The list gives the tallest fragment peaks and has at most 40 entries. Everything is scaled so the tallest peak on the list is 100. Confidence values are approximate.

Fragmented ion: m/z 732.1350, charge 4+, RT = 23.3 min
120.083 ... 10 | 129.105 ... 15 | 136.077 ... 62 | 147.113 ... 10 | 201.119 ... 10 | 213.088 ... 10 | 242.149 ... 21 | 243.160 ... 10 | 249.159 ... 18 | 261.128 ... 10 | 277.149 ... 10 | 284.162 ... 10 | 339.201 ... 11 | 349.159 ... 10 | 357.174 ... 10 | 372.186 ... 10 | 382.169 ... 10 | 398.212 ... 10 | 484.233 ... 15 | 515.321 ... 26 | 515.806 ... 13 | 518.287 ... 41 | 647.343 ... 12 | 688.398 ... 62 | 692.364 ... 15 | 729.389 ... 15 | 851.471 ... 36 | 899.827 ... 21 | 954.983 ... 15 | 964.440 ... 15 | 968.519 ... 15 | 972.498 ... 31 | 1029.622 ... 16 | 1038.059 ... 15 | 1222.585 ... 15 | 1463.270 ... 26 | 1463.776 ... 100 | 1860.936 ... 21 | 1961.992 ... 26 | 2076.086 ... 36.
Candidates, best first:
- TQTSHVQNAISFHPQIATLYAVAGKDK (fairly high, 90%)
Molecular formula: C130H205N37O40 | Calculated monoisotopic mass: 2924.5145 Da | Intensity explained: 48% | Cleavages seen: 7 of 26 | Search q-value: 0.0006 | Residues the ladder does not order: T1-A9, I10-A17, A21-V22, A23-D26
Marked peaks: 120.083 Imm-F | 136.077 Imm-Y | 147.113 y1 | 213.088 b2-NH3 | 242.149 internal AVA | 339.201 internal PQI | 372.186 internal AGKD | 484.233 b9(2+) | 518.287 y5 | 688.398 y7 | 692.364 b19(3+) | 851.471 y8 | 972.498 b18-H2O(2+) | 1463.270 p(2+) | 1860.936 b17 | 1961.992 b18

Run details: Sample details: organism: Schwanniomyces etchellsii; strain: CECT 11406; material: yeast cells. Digest: trypsin. Measured on TripleTOF 6600+.